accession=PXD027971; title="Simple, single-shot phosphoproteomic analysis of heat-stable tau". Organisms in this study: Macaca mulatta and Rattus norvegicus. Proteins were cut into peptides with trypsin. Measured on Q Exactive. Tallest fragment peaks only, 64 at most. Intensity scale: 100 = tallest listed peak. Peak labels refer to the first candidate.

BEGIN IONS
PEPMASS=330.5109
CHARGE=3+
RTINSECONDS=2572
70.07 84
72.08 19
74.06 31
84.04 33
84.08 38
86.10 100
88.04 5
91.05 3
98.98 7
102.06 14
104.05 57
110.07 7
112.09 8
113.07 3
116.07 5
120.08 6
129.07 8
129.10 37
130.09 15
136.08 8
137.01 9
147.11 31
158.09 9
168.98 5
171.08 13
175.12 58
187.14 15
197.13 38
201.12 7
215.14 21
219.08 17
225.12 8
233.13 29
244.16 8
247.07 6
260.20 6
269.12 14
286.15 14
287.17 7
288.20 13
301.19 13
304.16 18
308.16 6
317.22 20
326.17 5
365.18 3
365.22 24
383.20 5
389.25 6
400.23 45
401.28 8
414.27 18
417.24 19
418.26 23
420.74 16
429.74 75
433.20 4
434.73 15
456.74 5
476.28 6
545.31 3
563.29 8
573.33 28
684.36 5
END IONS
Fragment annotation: 175.12 (y1), 288.20 (y2), 389.25 (y3), 476.28 (y4), 573.33 (y5), 287.17 (y5^2), 365.22 (y6^2), 429.74 (y7^2), 158.09 (y1-17), 420.74 (y7-18^2), 187.14 (int TL-28), 197.13 (int TL-18), 215.14 (int TL), 286.15 (int ER), 383.20 (int ERP), 70.07 (P immonium), 74.06 (T immonium), 84.04 (E-18 immonium), 86.10 (L/I immonium), 102.06 (E immonium), 104.05 (M immonium), 112.09 (R-17 immonium)
Potential peptides: {"MERPSTLR": 0.99}
PTMs: none | Matched intensity: 56% | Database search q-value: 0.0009 | Residues the ladder does not order: none